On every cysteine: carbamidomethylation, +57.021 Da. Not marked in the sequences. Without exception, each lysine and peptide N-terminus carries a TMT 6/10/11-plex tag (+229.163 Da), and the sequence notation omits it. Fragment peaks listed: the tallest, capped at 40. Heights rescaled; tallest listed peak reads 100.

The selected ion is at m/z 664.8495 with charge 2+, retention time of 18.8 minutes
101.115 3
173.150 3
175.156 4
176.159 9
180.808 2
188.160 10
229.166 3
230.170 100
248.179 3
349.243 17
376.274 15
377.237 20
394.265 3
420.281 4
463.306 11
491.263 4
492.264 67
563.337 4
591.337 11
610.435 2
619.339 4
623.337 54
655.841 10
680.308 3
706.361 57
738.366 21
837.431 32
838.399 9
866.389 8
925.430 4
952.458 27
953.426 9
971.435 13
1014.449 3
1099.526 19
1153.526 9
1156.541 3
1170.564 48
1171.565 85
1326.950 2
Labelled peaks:
- cleaved tag, 230.170
- b2, 492.264
- b4, 706.361
- y3, 623.337
- y5, 837.431
- y6, 952.458
- y4, 738.366
- b1, 377.237
- a1, 349.243
- y1, 376.274
- y2, 463.306
- b3, 591.337
- parent-H2O++, 655.841
- a5, 838.399
- b6, 953.426
- b5, 866.389
- a3, 563.337
- a6, 925.430
Peptide call: FDVDCSK [0.99]
PTMs: only the fixed ones; Elemental formula: C52[13C]8H95N11[15N]2O18S; Theoretical neutral mass: 1327.6848 Da; Precursor error: -0.3 ppm; Share of listed intensity explained: 67%; Bonds covered: 6 of 6; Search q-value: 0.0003; Precursor neutral mass: 1327.684 Da; Order not fixed by the main ion series: none

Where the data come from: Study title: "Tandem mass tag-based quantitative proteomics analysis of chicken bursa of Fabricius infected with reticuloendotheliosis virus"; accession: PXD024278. Sample from Gallus gallus. Bursa ground in liquid nitrogen, TCA/acetone precipitation, SDS lysis, trypsin digestion, TMT labelling and pooling, high-pH reversed-phase fractionation into 6 fractions; nanoLC (EASY-nLC 1000) Q Exactive Plus DDA. Experimental condition: strain: specific-pathogen-free chicken; material: bursa of Fabricius; fraction: 8. The proteins were cleaved with trypsin. Peptides were fragmented with HCD and the spectra were recorded on Q Exactive Plus.